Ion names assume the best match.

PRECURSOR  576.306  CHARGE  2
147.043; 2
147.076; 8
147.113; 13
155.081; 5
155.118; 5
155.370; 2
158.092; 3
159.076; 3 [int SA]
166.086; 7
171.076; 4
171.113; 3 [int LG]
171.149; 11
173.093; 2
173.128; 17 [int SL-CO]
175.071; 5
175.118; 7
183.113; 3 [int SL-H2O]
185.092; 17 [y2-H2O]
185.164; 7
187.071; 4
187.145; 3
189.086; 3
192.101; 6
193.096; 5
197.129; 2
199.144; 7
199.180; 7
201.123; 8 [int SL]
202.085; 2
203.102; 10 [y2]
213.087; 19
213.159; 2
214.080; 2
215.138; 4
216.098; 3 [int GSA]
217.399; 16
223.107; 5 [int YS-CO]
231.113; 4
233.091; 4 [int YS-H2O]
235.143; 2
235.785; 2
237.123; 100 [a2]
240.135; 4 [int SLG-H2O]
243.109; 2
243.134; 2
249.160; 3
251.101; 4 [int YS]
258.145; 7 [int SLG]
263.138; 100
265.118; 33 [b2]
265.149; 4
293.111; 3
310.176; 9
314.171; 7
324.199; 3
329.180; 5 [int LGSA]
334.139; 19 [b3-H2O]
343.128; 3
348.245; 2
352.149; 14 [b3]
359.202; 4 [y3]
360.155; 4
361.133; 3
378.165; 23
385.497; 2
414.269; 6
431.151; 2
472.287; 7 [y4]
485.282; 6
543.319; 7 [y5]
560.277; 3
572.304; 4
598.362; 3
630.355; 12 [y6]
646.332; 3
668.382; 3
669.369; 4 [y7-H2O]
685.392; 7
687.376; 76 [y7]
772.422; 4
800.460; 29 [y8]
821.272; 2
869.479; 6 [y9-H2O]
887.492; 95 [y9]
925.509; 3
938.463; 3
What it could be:
1) TYSLGSALRPS: almost certain
Modifications: none
Elemental formula: C50H82N14O17
Theoretical neutral mass: 1150.5982 Da
Backbone bonds with an ion: 8 of 10
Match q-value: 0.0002
Source protein: Vimentin (VIM, P08670)
Position in protein: 37-47
Taxon: Homo sapiens
Neutral mass: 1150.597 Da

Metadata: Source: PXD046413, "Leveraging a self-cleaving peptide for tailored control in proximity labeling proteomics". Material from Homo sapiens was analysed. Sample conditions: material: cells; extract: streptavidin pull-down of biotinylated proteins. Digestion was done with trypsin. Spectra from Q Exactive HF. Fragment peaks have been charge-reduced to 1+ wherever their charge could be determined.